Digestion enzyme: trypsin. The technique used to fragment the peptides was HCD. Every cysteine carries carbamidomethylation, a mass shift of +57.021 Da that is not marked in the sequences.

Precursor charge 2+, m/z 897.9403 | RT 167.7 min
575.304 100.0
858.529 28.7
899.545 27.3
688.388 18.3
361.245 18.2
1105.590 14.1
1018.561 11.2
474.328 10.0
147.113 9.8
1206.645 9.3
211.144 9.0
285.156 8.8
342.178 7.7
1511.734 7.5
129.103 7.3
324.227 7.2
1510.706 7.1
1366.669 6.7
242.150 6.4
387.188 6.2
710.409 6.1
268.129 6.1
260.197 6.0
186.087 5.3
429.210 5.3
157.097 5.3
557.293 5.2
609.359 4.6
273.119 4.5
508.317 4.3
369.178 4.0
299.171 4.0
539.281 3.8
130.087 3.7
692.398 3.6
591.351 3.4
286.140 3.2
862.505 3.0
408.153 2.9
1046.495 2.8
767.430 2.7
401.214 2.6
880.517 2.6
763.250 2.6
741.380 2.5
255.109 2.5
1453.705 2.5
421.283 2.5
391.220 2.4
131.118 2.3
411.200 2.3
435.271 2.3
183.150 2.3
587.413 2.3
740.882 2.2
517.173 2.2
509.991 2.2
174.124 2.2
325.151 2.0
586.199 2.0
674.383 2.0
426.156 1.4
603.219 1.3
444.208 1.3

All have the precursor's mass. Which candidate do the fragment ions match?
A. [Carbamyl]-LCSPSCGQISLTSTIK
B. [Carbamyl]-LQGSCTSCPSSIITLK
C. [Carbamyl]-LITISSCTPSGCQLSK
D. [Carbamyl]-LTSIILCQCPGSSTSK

Choice B ([Carbamyl]-LQGSCTSCPSSIITLK). For the b and y ions, the match counts are 4 for A, 15 for B, 2 for C and 2 for D.

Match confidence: secure
Fragment annotation: 147.11: y1; 260.20: y2; 361.25: y3; 474.33: y4; 587.41: y5; 858.53: y8; 1018.56: y9; 1105.59: y10; 1206.65: y11; 1366.67: y12; 1453.71: y13; 157.10: b1; 285.16: b2; 342.18: b3; 429.21: b4; 130.09: y1-NH3; 268.13: b2-NH3; 325.15: b3-NH3; 411.20: b4-H2O; 129.10: a1; 401.21: a4; 255.11: internal QGS-H2O; 273.12: internal QGS